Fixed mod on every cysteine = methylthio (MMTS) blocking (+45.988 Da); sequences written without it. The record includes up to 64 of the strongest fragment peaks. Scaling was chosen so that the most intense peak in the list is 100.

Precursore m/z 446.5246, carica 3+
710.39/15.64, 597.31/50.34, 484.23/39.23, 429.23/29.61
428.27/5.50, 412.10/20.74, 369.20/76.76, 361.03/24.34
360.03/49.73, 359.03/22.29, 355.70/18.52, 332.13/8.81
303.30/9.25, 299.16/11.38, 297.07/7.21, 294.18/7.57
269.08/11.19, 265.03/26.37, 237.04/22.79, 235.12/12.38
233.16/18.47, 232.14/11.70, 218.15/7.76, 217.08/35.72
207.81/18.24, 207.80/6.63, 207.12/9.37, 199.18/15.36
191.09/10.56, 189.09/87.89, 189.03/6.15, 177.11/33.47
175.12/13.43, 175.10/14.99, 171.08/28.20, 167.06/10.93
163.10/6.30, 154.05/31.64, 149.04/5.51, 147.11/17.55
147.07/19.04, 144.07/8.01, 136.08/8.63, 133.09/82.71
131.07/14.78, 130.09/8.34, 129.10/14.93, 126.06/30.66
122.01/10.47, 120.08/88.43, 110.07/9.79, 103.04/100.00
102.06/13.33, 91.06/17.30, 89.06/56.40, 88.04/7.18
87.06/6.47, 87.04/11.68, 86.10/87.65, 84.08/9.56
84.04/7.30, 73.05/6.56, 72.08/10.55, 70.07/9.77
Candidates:
* SEDCFILDHGR | 99%
Modified residues: only the fixed ones | Formula: C55H84N16O19S2 | Precursor error: -1.5 ppm | Matched intensity: 42% | Bond coverage: 8 of 10
Interpreted peaks: 175.12 -> y1; 232.14 -> y2; 369.20 -> y3; 484.23 -> y4; 597.31 -> y5; 299.16 -> y5++; 710.39 -> y6; 355.70 -> y6++; 429.23 -> y7++; 217.08 -> b2; 189.09 -> a2; 412.10 -> internal DCF; 84.04 -> E-H2O immonium; 86.10 -> L/I immonium; 88.04 -> D immonium; 102.06 -> E immonium; 110.07 -> H immonium; 120.08 -> F immonium

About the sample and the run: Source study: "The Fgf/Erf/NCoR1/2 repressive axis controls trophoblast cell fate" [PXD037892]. Organism of origin: Mus musculus. The study asks how Fgf/Erk signalling inhibition in mouse trophoblast stem cells turns the repressor Erf into a partner of the NCoR1/2 co-repressor complex to drive differentiation. Flag-tagged Erf or Tbl1x was pulled down from nuclear extracts of PD0325901-treated cells and interactors were identified by mass spectrometry. These two runs are Tbl1x-3xFlag pull-downs after PD treatment. Recorded for this sample: strain: TSGFP trophoblast stem cell line; material: trophoblast stem cells; genotype: Tbl1x-3xFlag overexpression; treatment: PD0325901; dose: 3 µM; extract: anti-FLAG co-immunoprecipitation of nuclear extract, on-bead digest; method: Q Exactive HF. Proteins were proteolysed with trypsin. The experiment used HCD for fragmentation.